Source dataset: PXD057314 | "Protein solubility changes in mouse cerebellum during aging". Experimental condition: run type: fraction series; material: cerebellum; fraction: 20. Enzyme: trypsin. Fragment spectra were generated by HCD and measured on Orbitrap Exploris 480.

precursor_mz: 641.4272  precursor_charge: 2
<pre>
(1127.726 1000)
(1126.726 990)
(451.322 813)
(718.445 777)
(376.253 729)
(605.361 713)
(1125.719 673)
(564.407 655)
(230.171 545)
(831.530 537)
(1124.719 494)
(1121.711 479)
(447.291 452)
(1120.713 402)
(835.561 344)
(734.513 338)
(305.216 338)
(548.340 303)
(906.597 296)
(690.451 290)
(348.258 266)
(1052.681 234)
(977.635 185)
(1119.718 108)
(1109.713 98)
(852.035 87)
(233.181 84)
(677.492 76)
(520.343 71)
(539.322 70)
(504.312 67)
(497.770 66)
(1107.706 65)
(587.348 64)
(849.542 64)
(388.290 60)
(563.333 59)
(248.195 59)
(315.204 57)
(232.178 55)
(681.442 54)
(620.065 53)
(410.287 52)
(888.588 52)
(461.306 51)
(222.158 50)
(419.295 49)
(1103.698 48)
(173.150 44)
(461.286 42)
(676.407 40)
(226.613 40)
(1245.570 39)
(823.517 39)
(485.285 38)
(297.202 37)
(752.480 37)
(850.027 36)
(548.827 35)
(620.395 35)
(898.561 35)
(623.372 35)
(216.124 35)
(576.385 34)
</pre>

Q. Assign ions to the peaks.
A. y1+ at 451.322, y2+ at 564.407, y3+ at 677.492, y4+ at 734.513, y5+ at 835.561, y6+ at 906.597, b1+ at 376.253, b2+ at 447.291, b3+ at 548.340, b4+ at 605.361, b5+ at 718.445, b6+ at 831.530, y6-H2O+ at 888.588, b4-H2O+ at 587.348, a1+ at 348.258, a2+ at 419.295, a3+ at 520.343, a5+ at 690.451, whole tag at 305.216

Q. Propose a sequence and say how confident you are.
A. (+304.21)-AATGILK(+304.21), 0.99

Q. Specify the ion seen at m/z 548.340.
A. It is b3+ at m/z 548.340: the first 3 residues (AAT), charge 1+.

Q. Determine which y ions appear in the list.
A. y1, y2, y3, y4, y5 and y6.

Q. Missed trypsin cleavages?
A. Zero missed sites.

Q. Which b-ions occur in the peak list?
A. b1, b2, b3, b4, b5 and b6.